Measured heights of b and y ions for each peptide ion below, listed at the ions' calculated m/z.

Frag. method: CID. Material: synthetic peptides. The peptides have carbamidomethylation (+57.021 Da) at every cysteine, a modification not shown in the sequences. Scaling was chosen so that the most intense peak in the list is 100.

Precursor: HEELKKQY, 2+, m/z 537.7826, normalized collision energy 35
447.2456: 100 <b7++>
438.2347: 86 <y3>
267.1088: 29 <b2>
808.4564: 28 <y6>
637.3304: 27 <b5>
765.4254: 27 <b6>
509.2354: 17 <b4>
383.2163: 16 <b6++>
937.4989: 15 <y7>
396.1514: 13 <b3>
182.0812: 12 <y1>
310.1397: 10 <y2>
679.4138: 10 <y5>
469.2531: 7 <y7++>
893.4839: 7 <b7>
340.2105: 5 <y5++>
566.3297: 5 <y4>
404.7318: 4 <y6++>
255.1214: 1 <b4++>

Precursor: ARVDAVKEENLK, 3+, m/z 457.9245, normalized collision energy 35
612.3464: 100 <b6>
632.3250: 68 <y5>
442.2408: 62 <b4>
513.2780: 45 <b5>
613.3304: 41 <b11++>
380.7136: 34 <y6++>
760.4199: 26 <y6>
465.7664: 24 <y8++>
503.2824: 15 <y4>
556.7884: 10 <b10++>
374.2398: 8 <y3>
430.2478: 8 <y7++>
435.2456: 8 <b8++>
499.7669: 8 <b9++>
740.4413: 8 <b7>
147.1128: 6 <y1>
572.8140: 5 <y10++>
260.1969: 4 <y2>
228.1455: 3 <b2>
370.7243: 3 <b7++>
130.6021: 1 <y2++>
327.2139: 1 <b3>

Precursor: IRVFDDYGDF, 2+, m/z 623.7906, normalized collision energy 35
541.2511: 100 <b9++>
1081.4949: 73 <b9>
909.4465: 40 <b7>
567.2485: 32 <y9++>
966.4680: 28 <b8>
746.3832: 24 <b6>
501.1980: 20 <y4>
516.3293: 18 <b4>
455.2269: 17 <b7++>
281.1132: 13 <y2>
338.1347: 11 <y3>
631.3562: 11 <b5>
977.3887: 11 <y8>
731.2519: 10 <y6>
483.7376: 7 <b8++>
270.1924: 6 <b2>
369.2609: 5 <b3>
616.2249: 5 <y5>
878.3203: 5 <y7>
1133.4899: 2 <y9>

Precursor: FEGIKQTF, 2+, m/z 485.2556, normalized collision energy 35
693.3930: 100 <y6>
277.1183: 52 <b2>
804.4250: 33 <b7>
523.2875: 27 <y4>
166.0863: 20 <y1>
402.7162: 14 <b7++>
447.2238: 14 <b4>
703.3774: 9 <b6>
267.1339: 8 <y2>
334.1397: 7 <b3>
636.3715: 5 <y5>
822.4356: 5 <y7>
395.1925: 3 <y3>
411.7214: 3 <y7++>
575.3188: 2 <b5>
352.1923: 1 <b6++>

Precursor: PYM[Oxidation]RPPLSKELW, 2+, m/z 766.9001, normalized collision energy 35
664.8552: 100 <b11++>
608.3132: 27 <b10++>
564.2599: 13 <b4>
969.5404: 12 <y8>
543.7919: 10 <b9++>
871.4495: 9 <b7>
1086.5764: 7 <b9>
662.3508: 6 <y5>
958.4815: 6 <b8>
575.3188: 4 <y4>
636.8421: 4 <y10++>
872.4876: 4 <y7>
1215.6190: 4 <b10>
718.3738: 3 <y11++>
758.3654: 3 <b6>
1125.6415: 3 <y9>
261.1234: 2 <b2>
318.1812: 2 <y2>
408.1588: 2 <b3>
436.2284: 2 <b7++>
479.7444: 2 <b8++>
563.3244: 2 <y9++>
447.2238: 1 <y3>
661.3126: 1 <b5>
1272.6769: 1 <y10>

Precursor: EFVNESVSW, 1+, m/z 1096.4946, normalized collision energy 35
805.3727: 100 <b7>
892.4047: 52 <b8>
706.3043: 24 <b6>
619.2722: 21 <b5>
721.3151: 14 <y6>
490.2296: 12 <b4>
820.3835: 9 <y7>
607.2722: 6 <y5>
478.2296: 3 <y4>
376.1867: 2 <b3>